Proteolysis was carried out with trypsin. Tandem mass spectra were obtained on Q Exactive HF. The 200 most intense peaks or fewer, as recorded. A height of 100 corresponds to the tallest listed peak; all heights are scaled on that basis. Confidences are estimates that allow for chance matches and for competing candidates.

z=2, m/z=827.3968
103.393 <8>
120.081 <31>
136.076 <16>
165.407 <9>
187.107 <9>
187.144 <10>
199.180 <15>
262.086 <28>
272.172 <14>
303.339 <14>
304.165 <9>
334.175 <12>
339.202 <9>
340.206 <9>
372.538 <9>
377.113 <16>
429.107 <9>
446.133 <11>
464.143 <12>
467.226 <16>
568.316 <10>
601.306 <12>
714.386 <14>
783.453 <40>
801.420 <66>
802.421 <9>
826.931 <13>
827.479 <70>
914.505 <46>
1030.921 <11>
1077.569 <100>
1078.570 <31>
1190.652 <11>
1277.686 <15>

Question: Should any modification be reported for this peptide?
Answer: Yep: oxidation on M1.

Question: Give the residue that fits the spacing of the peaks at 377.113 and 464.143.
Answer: The gap equals 87.030 and corresponds to serine (S), which has a residue mass of 87.032.

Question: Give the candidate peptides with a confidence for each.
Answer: {"M[+15.9949]NDSIYLSIQNSPR": "99%"}

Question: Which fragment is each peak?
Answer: 136.076 -> immonium Y; 262.086 -> b2; 272.172 -> y2; 377.113 -> b3; 446.133 -> b4-H2O; 464.143 -> b4; 601.306 -> y5; 714.386 -> y6; 801.420 -> y7; 802.421 -> y7 isotope; 914.505 -> y8; 1077.569 -> y9; 1078.570 -> y9 isotope; 1190.652 -> y10; 1277.686 -> y11

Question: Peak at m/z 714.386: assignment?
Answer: The peak at m/z 714.386 is assigned to y6, which represents the last 6 residues (IQNSPR), charge 1+.